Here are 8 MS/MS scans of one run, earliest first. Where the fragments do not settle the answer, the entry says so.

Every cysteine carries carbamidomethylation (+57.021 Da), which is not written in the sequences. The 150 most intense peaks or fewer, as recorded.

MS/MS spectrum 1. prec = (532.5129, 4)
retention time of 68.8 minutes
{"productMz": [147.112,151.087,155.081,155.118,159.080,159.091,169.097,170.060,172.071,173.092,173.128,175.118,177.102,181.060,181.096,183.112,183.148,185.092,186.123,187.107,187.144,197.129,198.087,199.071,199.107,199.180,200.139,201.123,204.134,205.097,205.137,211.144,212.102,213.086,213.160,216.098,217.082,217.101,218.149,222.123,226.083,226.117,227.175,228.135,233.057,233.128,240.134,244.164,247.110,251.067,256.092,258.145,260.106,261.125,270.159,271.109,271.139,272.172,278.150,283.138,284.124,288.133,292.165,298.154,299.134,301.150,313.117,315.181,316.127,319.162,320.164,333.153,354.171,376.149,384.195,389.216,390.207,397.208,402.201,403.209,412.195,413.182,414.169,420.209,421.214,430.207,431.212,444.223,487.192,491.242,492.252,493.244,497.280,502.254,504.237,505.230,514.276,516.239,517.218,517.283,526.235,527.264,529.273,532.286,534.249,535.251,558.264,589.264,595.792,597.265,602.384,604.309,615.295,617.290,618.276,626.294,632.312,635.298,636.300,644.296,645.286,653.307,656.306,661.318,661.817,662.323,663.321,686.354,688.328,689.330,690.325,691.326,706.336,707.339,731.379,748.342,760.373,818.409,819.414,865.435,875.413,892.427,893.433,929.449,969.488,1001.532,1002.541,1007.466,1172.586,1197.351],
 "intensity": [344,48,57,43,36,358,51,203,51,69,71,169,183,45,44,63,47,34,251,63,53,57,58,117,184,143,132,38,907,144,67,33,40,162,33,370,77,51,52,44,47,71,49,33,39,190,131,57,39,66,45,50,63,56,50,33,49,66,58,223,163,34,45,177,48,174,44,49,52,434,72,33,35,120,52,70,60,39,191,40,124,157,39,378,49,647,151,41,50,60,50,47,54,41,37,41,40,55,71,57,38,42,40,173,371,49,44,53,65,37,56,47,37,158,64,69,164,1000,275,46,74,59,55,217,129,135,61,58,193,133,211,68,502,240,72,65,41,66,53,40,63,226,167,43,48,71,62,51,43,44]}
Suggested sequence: KWDPYKQGFGNVATNTDGK picked at isotope +1
Est. probability: 0.90
Alternative assignments: nothing close
Mods: none; Cleavages seen: 15 of 18; Stretches of unproven order: K1-W2, Q7-G8, G10-N11
Assignments: y1 147.112, AT-H2O internal 155.081, immonium W 159.091, GN internal 172.071, AT internal 173.092, GF-CO internal 177.102, DP-CO internal 185.092, y2-H2O 186.123, y2-NH3 187.107, TN-H2O internal 198.087, TD-H2O internal 199.071, y2 204.134, GF internal 205.097, y2 iso1 205.137, DP internal 213.086, TN internal 216.098, TD internal 217.082, TN internal iso1 217.101, PY-CO internal 233.128, PY internal 261.125, GNV internal 271.139, YK internal 292.165, b2-NH3 298.154, y3-H2O 301.150, b2 315.181, y3 319.162, y3 iso1 320.164, QGF internal 333.153, DPY internal 376.149, b9+++ 384.195, PYK internal 389.216, y4-H2O 402.201, y4-H2O iso1 403.209, b3-H2O 412.195, b3-NH3 413.182, y4 420.209, y4 iso1 421.214, b3 430.207, b3 iso1 431.212, b8-H2O++ 493.244, b8++ 502.254, y5-H2O 516.239, y5-NH3 517.218, b4 527.264, y5 534.249, y5 iso1 535.251, b10-NH3++ 595.792, y6-H2O 617.290, y6-NH3 618.276, y6 635.298, y6 iso1 636.300, b11++ 661.318, b11++ iso1 661.817, b11++ iso2 662.323, y7-H2O 688.328, y7-H2O iso1 689.330, b5 690.325, b5 iso1 691.326, y7 706.336, y7 iso1 707.339, b6 818.409, b6 iso1 819.414, b7-NH3 929.449

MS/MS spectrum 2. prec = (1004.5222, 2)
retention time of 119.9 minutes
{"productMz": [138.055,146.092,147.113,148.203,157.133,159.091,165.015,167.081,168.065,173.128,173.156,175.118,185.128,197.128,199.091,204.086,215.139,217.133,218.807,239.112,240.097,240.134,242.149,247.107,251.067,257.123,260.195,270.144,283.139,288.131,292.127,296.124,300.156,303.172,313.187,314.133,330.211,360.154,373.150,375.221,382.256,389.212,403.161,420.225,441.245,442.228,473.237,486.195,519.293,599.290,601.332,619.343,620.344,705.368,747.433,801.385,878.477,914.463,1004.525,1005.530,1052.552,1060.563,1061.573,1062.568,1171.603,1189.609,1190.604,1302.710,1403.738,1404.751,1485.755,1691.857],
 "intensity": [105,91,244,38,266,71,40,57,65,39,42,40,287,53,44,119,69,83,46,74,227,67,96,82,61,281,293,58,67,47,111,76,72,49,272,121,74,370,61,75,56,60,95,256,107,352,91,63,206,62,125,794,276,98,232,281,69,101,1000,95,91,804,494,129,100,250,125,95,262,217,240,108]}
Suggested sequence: ALQQYTLEPSEKPFDLK picked at isotope +1
Est. probability: 0.85
Alternative assignments: ALQQ[+0.9840]YTLEPSEKPFDLK [0.05]
Mods: none; Cleavages seen: 12 of 16; Stretches of unproven order: A1-L2, T6-L7, P9-E11
Assignments for the leading candidate: y1 147.113, a2 157.133, b2 185.128, TL-H2O internal 197.128, TL internal 215.139, LQ internal 242.149, QQ internal 257.123, y2 260.195, QY internal 292.127, EPS-H2O internal 296.124, b3 313.187, EPS internal 314.133, PFD internal 360.154, y3 375.221, b4 441.245, PSEK internal 442.228, PFDL internal 473.237, y5-H2O 601.332, y5 619.343, y5 iso1 620.344, y6 747.433, y9 1060.563, y9 iso1 1061.573, y9 iso2 1062.568, y10-H2O 1171.603, y10 1189.609, y10 iso1 1190.604, y12 1403.738, y12 iso1 1404.751, b13 1485.755

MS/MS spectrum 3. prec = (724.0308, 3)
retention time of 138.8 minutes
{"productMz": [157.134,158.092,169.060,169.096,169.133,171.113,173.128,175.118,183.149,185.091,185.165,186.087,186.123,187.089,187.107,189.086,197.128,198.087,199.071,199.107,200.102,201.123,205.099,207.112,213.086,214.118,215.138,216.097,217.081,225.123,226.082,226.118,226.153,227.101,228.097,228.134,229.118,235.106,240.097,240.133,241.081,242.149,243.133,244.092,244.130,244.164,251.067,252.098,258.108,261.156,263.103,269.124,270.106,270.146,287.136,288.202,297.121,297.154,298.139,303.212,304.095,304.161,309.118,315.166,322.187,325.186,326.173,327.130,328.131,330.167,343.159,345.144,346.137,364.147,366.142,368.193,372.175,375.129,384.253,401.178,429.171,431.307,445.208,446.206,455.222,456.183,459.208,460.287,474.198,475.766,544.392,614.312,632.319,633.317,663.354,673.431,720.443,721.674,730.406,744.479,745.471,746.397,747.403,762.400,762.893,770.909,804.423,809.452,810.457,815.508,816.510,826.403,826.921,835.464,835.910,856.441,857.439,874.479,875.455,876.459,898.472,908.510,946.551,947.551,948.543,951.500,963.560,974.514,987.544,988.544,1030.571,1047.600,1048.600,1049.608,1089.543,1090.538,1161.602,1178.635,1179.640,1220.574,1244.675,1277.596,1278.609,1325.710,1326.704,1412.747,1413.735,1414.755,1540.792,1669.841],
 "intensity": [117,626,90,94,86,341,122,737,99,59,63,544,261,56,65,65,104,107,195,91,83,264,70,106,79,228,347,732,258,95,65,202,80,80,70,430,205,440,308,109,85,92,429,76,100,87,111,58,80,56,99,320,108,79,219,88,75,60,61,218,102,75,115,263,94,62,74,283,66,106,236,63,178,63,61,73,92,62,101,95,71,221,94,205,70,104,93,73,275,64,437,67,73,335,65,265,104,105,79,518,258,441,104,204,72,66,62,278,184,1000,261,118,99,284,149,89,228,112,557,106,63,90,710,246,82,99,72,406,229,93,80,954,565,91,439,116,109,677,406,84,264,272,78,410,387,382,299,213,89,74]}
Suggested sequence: NATNVEQSFMTMAAEIKKR picked at isotope +1
Est. probability: 0.90
Alternative assignments: nothing close
Mods: none; Cleavages seen: 17 of 18; Stretches of unproven order: N1-A2
Assignments: a2 158.092, b2-NH3 169.060, y1 175.118, b2 186.087, b2 iso1 187.089, b3-H2O 269.124, b3-NH3 270.106, b3 287.136, TNV-H2O internal 297.154, y2 303.212, TNV internal 315.166, NVE internal 343.159, b4 401.178, y3 431.307, y4 544.392, y11++ 663.354, y5 673.431, y6 744.479, y13-NH3++ 762.400, y13++ 770.909, y7 815.508, y7 iso1 816.510, y14-H2O++ 826.403, y14-NH3++ 826.921, y8 946.551, y8 iso1 947.551, y9-NH3 1030.571, y9 1047.600, y9 iso1 1048.600, y9 iso2 1049.608, y10-NH3 1161.602, y10 1178.635, y10 iso1 1179.640, y11 1325.710, y11 iso1 1326.704, y12 1412.747, y13 1540.792, y14 1669.841

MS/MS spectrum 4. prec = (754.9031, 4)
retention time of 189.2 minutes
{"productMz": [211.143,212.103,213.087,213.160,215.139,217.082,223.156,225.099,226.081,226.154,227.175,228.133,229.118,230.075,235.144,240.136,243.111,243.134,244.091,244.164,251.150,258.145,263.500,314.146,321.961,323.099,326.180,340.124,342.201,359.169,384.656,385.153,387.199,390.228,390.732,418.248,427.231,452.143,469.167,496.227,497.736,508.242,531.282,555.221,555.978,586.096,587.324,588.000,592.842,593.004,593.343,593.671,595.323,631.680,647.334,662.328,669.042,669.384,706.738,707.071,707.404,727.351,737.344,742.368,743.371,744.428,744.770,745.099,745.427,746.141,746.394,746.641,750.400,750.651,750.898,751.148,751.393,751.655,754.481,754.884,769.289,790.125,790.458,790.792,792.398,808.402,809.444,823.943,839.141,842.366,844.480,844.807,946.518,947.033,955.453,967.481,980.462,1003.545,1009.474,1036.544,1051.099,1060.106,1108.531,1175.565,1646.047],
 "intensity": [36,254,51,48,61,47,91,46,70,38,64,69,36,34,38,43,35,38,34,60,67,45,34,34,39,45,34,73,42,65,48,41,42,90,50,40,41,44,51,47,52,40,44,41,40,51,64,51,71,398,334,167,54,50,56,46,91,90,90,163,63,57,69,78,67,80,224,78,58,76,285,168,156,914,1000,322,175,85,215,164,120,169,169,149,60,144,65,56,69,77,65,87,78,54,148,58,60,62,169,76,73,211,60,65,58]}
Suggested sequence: QNNEYHILLDIKTRLEQEIATYRR
Est. probability: 0.90
Alternative assignments: nothing close
Mods: none; Cleavages seen: 11 of 23; Stretches of unproven order: Q1-N2, N3-E4, I11-E16, Q17-E18, I19-A20, T21-R24
Assignments: b2-H2O 225.099, b2-NH3 226.081, b2 243.111, b3-NH3 340.124, LLD internal 342.201, b6-H2O++ 384.656, b6-NH3++ 385.153, y6++ 390.228, y6++ iso1 390.732, b4-NH3 469.167, b8-H2O++ 497.736, y14+++ 593.004, y14+++ iso1 593.343, y4 595.323, y16+++ 669.042, y17+++ 706.738, y17+++ iso1 707.071, y17+++ iso2 707.404, y18+++ 744.428, prec-H2O++++ 750.400, prec-NH3++++ 750.651, prec-NH3++++ iso1 750.898, prec-NH3++++ iso2 751.148, prec-NH3++++ iso3 751.393, b6-NH3 769.289, y19+++ 790.125, y19+++ iso1 790.458, y19+++ iso2 790.792, y13-NH3++ 823.943, y20+++ 844.480, y15++ 946.518, y8 1036.544, y17-NH3++ 1051.099, b9-NH3 1108.531

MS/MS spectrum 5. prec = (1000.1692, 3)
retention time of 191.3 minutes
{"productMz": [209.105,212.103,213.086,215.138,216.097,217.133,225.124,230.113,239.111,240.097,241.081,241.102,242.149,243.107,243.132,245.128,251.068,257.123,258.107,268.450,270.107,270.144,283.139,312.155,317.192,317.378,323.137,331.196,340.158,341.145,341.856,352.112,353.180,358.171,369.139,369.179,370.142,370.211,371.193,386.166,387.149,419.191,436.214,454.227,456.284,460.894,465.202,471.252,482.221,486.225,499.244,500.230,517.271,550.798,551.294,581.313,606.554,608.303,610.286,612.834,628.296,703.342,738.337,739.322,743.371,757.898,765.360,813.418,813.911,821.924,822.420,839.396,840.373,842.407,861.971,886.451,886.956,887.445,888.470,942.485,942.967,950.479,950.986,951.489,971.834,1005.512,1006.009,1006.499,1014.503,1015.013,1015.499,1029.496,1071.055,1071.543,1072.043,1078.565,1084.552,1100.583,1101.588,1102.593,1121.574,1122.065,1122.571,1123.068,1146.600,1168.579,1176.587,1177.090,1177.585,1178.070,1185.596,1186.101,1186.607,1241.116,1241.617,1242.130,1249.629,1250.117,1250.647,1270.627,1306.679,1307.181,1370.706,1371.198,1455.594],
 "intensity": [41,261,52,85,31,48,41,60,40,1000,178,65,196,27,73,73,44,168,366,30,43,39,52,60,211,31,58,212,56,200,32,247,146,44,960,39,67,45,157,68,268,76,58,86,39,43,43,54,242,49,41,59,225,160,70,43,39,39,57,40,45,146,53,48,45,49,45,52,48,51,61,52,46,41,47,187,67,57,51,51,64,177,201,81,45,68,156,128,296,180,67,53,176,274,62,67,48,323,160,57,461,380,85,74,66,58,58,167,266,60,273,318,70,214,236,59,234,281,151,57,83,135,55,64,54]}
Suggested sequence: EQELQQTLQQEQSVLDQLRGEAEAAR picked at isotope +1
Est. probability: 0.90
Alternative assignments: nothing close
Mods: none; Cleavages seen: 17 of 25; Stretches of unproven order: E1-Q2, S13-L15, Q17-R19, A22-E23, A24-R26
Assignments: TL internal 215.138, QS internal 216.097, EL-H2O internal 225.124, a2 230.113, b2-H2O 240.097, b2-NH3 241.081, b2-H2O iso1 241.102, LQ internal 242.149, EL internal 243.132, QQ internal 257.123, b2 258.107, y3 317.192, QQT-H2O internal 340.158, QEL-H2O internal 353.180, QQT internal 358.171, b3-H2O 369.139, b3-H2O iso1 370.142, QEL internal 371.193, QQE internal 386.166, b3 387.149, LQQT internal 471.252, b4-H2O 482.221, b4 500.230, y5 517.271, y10++ 550.798, y10++ iso1 551.294, y11++ 608.303, b5-H2O 610.286, b5 628.296, y7 703.342, b6-H2O 738.337, b6-NH3 739.322, y14++ 757.898, y15-NH3++ 813.418, y15++ 821.924, y15++ iso1 822.420, b7-H2O 839.396, b7-NH3 840.373, y8-NH3 842.407, y16++ 886.451, y16++ iso1 886.956, y17++ 950.479, y17++ iso1 950.986, y17++ iso2 951.489, y18-H2O++ 1005.512, y18-NH3++ 1006.009, y18++ 1014.503, y18++ iso1 1015.013, y19++ 1071.055, y10 1100.583, y10 iso1 1101.588, y10 iso2 1102.593, y20++ 1121.574, b20++ 1176.587, y21-NH3++ 1177.090, y21-NH3++ iso1 1177.585, y21++ 1185.596, y21++ iso1 1186.101, y21++ iso2 1186.607, b21++ 1241.116, b21++ iso1 1241.617, y22++ 1249.629, y24++ 1370.706, y24++ iso1 1371.198

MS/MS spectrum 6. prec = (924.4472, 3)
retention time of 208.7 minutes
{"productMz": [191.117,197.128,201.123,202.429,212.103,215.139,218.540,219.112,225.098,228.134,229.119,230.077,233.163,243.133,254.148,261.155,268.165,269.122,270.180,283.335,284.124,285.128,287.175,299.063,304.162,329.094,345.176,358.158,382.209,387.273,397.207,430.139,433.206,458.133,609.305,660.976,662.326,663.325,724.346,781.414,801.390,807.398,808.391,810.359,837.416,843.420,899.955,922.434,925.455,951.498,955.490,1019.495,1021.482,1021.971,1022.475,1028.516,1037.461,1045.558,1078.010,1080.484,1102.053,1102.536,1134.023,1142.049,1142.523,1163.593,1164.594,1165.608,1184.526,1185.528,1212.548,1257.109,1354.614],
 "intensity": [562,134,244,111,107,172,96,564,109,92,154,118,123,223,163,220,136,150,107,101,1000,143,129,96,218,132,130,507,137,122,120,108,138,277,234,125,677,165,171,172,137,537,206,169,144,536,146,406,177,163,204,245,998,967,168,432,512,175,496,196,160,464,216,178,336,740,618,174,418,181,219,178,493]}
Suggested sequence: AFLRQ[+0.9840]LPFRGDDGIFDDNFIEER
Est. probability: 0.50
Alternative assignments: AFLR[+0.9840]QLPFRGDDGIFDDNFIEER [0.35]; AFLRQLPFRGDDGIFDDNFIEER picked at isotope +1 [0.15]
Assignments for the leading candidate: a2 191.117, b2 219.112, y2 304.162, y3 433.206, y6 807.398, y7 922.434, y17++ 1021.482, y8 1037.461, y18++ 1078.010, y19-NH3++ 1134.023, y19++ 1142.523, y9 1184.526, y9 iso1 1185.528, y11 1354.614

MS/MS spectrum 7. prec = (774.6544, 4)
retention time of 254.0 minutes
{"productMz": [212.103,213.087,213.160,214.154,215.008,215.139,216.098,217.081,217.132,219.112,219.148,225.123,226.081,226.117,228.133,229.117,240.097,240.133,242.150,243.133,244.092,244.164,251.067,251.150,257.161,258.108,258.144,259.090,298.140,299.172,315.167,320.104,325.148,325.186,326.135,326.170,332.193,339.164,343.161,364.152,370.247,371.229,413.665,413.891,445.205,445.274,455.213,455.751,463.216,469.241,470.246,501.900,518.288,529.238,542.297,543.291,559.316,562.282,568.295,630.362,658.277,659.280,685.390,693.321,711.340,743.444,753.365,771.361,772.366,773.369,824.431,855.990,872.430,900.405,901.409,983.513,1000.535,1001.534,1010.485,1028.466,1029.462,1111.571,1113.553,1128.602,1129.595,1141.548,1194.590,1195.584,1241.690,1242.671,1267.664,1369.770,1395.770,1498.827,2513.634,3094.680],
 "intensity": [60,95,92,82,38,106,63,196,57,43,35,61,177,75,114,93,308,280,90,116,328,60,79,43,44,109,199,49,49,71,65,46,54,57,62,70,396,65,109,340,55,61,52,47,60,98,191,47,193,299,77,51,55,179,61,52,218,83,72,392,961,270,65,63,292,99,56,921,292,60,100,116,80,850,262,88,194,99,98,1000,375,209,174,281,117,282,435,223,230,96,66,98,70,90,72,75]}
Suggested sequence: NREEEIEQLNEVIEKLQQELANIGQK picked at isotope +1
Est. probability: 0.65
Alternative assignments: NREEEIEQLN[+0.9840]EVIEKLQQELANIGQK [0.25]
Assignments for the leading candidate: VI internal 213.160, QL-CO internal 214.154, EI-CO internal 215.139, NE-CO internal 216.098, EI-H2O internal 225.123, NE-H2O internal 226.081, LN internal 228.133, EV internal 229.117, EQ-H2O internal 240.097, QL internal 242.150, EI internal 243.133, NE internal 244.092, y2-H2O 257.161, EQ internal 258.108, y2-NH3 258.144, EE internal 259.090, LAN internal 299.172, y3-NH3 315.167, NEV-H2O internal 325.148, y3 332.193, NEV internal 343.161, KLQ internal 370.247, IEK internal 371.229, y4 445.274, b4 529.238, y5-NH3 542.297, y5 559.316, b9-H2O++ 562.282, y6 630.362, b5 658.277, b5 iso1 659.280, y12++ 685.390, y7 743.444, b6-H2O 753.365, b6 771.361, b6 iso1 772.366, b6 iso2 773.369, y15++ 855.990, b7 900.405, b7 iso1 901.409, b25+++ 983.513, y9 1000.535, y9 iso1 1001.534, b8 1028.466, b8 iso1 1029.462, y10-NH3 1111.571, a9 1113.553, y10 1128.602, b9 1141.548, y11 1241.690, y12 1369.770, y13 1498.827

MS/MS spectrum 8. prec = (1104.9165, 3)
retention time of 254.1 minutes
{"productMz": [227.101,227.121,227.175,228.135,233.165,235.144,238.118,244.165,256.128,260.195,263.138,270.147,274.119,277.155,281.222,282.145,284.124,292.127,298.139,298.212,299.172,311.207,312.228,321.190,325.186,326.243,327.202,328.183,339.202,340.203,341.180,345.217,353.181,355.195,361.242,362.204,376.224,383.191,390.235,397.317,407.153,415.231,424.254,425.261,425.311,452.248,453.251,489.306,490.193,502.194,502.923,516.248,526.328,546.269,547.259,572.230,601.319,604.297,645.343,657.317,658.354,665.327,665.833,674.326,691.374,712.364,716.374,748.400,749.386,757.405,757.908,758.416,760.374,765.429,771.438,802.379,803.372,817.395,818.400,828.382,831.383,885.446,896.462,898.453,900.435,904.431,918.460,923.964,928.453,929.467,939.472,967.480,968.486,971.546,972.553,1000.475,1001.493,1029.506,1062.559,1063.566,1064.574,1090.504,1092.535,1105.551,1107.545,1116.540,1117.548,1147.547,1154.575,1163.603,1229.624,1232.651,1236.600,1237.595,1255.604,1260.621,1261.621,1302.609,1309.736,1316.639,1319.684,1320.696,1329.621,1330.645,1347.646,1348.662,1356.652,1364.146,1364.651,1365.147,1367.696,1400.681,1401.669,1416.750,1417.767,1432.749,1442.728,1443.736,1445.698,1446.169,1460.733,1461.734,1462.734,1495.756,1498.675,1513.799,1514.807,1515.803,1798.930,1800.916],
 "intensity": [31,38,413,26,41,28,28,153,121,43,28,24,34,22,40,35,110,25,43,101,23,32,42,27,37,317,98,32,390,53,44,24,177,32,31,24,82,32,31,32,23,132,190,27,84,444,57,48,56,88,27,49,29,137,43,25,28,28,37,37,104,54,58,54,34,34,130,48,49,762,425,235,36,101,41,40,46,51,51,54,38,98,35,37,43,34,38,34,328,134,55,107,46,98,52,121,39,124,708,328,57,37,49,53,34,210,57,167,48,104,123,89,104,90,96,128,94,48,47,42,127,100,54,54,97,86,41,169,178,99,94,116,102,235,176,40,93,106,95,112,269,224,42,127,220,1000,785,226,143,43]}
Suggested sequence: WSTDPDKGLFISLPQLPPSAVPAEFAWTIK picked at isotope +1
Est. probability: 0.90
Alternative assignments: nothing close
Mods: none; Cleavages seen: 15 of 29; Stretches of unproven order: W1-S2, T3-D4, P5-L9, P14-L16, A20-V21, P22-E24, F25-W27, I29-K30
Assignments: PSA-H2O internal 238.118, PSA internal 256.128, y2 260.195, b2 274.119, PPS internal 282.145, PAE internal 298.139, LPQ internal 339.202, LPQ internal iso1 340.203, PDK internal 341.180, PPSA internal 353.181, PSAV internal 355.195, y3 361.242, PPSAV internal 452.248, PPSAV internal iso1 453.251, b4 490.193, PDKGLF internal 658.354, b12-H2O++ 665.327, b12-H2O++ iso1 665.833, b12++ 674.326, y6-NH3 748.400, y14++ 757.405, y14++ iso1 757.908, y14++ iso2 758.416, y6 765.429, b9 1000.475, y9 1062.559, y9 iso1 1063.566, y9 iso2 1064.574, b10 1147.547, y11 1232.651, b11 1260.621, b11 iso1 1261.621, y12 1319.684, y12 iso1 1320.696, b12-H2O 1329.621, b12-NH3 1330.645, b12 1347.646, y13 1416.750, a13 1432.749, b13-H2O 1442.728, b13-H2O iso1 1443.736, b13 1460.733, b13 iso1 1461.734, b13 iso2 1462.734, y14 1513.799, y14 iso1 1514.807, y14 iso2 1515.803, b16 1798.930

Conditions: Sample source (organism): Homo sapiens. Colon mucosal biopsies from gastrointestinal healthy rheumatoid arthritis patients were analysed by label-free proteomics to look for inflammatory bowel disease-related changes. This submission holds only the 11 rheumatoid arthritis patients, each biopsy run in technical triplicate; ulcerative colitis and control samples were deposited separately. Sample details: material: colon mucosa biopsy; clinical group: rheumatoid arthritis, gastrointestinal healthy; method: label-free LC-MS/MS, Q Exactive Plus, positive DDA. The proteins underwent trypsin digestion. Fragment ions were generated by HCD.